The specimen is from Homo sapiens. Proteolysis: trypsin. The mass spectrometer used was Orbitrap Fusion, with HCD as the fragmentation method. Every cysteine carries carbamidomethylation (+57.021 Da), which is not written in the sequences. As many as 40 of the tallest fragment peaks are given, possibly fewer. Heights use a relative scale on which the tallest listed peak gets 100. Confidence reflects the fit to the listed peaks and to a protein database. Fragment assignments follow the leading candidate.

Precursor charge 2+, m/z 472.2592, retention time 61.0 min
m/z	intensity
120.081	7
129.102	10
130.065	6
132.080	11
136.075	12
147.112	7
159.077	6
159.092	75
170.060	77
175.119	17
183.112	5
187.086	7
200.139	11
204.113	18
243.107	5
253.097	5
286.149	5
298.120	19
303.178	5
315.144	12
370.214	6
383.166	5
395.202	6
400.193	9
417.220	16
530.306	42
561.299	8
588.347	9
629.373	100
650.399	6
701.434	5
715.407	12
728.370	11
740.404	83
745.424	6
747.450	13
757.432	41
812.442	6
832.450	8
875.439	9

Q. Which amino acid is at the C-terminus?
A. Arginine, i.e. R.

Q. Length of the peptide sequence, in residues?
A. Length: 7 residues.

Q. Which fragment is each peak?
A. y1+ at 175.119, y2+ at 303.178, y3+ at 417.220, y4+ at 530.306, y5+ at 629.373, y6+ at 757.432, b2+ at 315.144, y2-NH3+ at 286.149, y3-NH3+ at 400.193, y6-NH3+ at 740.404, b2-NH3+ at 298.120, internal NQ at 243.107, immonium W at 159.092

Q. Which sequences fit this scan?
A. WQVINQR (confidence 99%)

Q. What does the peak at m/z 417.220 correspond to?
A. The ion y3+ accounts for m/z 417.220: the last 3 residues (NQR), charge 1+.

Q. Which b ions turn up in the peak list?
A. b2.

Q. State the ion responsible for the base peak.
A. m/z 629.373 is due to y5+, that is, the last 5 residues (VINQR), charge 1+.

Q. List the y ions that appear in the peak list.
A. y1, y2, y3, y4, y5 and y6.